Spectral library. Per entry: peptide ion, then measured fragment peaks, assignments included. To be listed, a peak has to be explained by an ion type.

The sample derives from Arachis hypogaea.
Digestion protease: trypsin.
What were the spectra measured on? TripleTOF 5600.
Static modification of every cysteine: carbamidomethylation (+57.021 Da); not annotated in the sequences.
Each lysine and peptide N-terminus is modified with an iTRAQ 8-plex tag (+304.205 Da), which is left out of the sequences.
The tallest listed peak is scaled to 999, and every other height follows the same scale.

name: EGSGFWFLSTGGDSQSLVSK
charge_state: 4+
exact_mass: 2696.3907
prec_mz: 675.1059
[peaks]
m/z: 159.090; Int: 555 <imm. W>
m/z: 305.212; Int: 446 <tag ion>
m/z: 434.250; Int: 388 <b_1>
m/z: 451.319; Int: 863 <y_1>
m/z: 491.277; Int: 218 <b_2>
m/z: 538.355; Int: 969 <y_2>
m/z: 637.426; Int: 692 <y_3>
m/z: 750.511; Int: 214 <y_4>
m/z: 782.407; Int: 999 <b_5>
m/z: 837.528; Int: 284 <y_5>
m/z: 968.472; Int: 245 <b_6>
m/z: 1115.526; Int: 322 <b_7>
m/z: 1228.646; Int: 230 <b_8>
Conf.: high, 99%

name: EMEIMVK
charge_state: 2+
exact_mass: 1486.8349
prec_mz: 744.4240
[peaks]
m/z: 305.213; Int: 394 <tag ion>
m/z: 434.260; Int: 683 <b_1>
m/z: 451.317; Int: 999 <y_1>
m/z: 537.303; Int: 139 <a_2>
m/z: 550.387; Int: 193 <y_2>
m/z: 565.299; Int: 290 <b_2>
m/z: 666.333; Int: 140 <a_3>
m/z: 694.337; Int: 473 <b_3>
m/z: 807.418; Int: 307 <b_4>
m/z: 938.473; Int: 456 <b_5>
m/z: 1037.518; Int: 193 <b_6>
m/z: 1037.583; Int: 139 <y_6-17>
m/z: 1054.613; Int: 296 <y_6>
Conf.: high, 98%

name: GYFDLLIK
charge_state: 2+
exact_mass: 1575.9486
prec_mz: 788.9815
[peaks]
m/z: 136.077; Int: 20 <imm. Y>
m/z: 362.231; Int: 67 <b_1>
m/z: 451.316; Int: 135 <y_1>
m/z: 497.297; Int: 43 <a_2>
m/z: 525.295; Int: 66 <b_2>
m/z: 564.398; Int: 56 <y_2>
m/z: 672.352; Int: 22 <b_3>
m/z: 677.494; Int: 17 <y_3>
m/z: 900.468; Int: 55 <b_5>
m/z: 905.586; Int: 10 <y_5>
m/z: 1013.568; Int: 78 <b_6>
m/z: 1052.670; Int: 20 <y_6>
m/z: 1126.638; Int: 16 <b_7>
m/z: 1576.953; Int: 999 <p>
Conf.: high, 99%